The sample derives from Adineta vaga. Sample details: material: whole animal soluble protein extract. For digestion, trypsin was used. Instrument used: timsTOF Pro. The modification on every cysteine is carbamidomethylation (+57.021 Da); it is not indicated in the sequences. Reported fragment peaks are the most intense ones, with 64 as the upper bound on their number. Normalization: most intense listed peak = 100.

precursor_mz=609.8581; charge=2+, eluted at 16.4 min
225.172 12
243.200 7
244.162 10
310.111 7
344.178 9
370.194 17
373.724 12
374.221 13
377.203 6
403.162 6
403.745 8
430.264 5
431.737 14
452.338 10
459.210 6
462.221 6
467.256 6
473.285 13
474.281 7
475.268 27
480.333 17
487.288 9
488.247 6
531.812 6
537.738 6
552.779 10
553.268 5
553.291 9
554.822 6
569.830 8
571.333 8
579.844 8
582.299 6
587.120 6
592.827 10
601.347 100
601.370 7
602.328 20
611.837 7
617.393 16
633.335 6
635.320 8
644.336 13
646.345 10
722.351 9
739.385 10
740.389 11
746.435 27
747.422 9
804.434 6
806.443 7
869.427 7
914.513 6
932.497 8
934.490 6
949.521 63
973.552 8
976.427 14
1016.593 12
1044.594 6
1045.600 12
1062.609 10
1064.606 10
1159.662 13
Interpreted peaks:
370.194: y6^2
373.724: b6^2
430.264: b7^2
452.338: a4
473.285: y4
475.268: y8^2
480.333: b4
487.288: b8^2
531.812: y9^2
601.347: precursor-NH3^2
602.328: y5
617.393: b5
722.351: y6-NH3
739.385: y6
746.435: b6
932.497: y8-NH3
949.521: y8
973.552: b8
1044.594: b9
1062.609: y9
Call: RIPLHELNAR (50%) or RLPLHELNAR (50%)